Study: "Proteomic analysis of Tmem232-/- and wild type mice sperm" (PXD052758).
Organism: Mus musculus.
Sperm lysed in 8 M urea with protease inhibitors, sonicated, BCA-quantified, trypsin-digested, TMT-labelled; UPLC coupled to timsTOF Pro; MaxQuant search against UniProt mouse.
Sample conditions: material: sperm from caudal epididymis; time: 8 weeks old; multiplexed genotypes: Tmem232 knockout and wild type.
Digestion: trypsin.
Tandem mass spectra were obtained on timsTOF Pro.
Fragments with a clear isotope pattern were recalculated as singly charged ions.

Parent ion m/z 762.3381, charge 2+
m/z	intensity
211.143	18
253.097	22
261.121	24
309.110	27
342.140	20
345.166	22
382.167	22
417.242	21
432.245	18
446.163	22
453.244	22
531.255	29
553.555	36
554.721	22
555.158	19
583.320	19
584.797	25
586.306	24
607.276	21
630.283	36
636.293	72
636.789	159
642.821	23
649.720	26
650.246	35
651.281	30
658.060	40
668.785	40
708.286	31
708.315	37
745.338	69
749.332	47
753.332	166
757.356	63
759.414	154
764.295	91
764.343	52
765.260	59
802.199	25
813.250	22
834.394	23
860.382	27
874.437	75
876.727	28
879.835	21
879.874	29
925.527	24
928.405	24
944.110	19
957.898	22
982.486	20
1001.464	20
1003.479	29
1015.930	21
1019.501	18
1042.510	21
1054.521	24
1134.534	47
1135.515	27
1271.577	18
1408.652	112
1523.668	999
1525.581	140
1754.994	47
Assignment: DHHMEDPSWITR
Estimated probability: 99%
Elemental formula: C65H94N20O21S
Matched intensity: 50%
Cleavages seen: 6 of 11
Protein: Zinc finger and BTB domain-containing protein 20 (Zbtb20, Q8K0L9)
Species: Mus musculus
Observed mass: 1522.662 Da
Residues whose order the peaks leave open: P7-R12
Fragment ions: 1523.668 (prec+); 753.332 (prec-H2O++); 759.414 (y6+); 1408.652 (y11+); 874.437 (y7+); 636.293 (y10++); 765.260 (b6+); 1134.534 (y9+); 650.246 (b5+); 1003.479 (y8+); 253.097 (b2+); 1271.577 (y10+)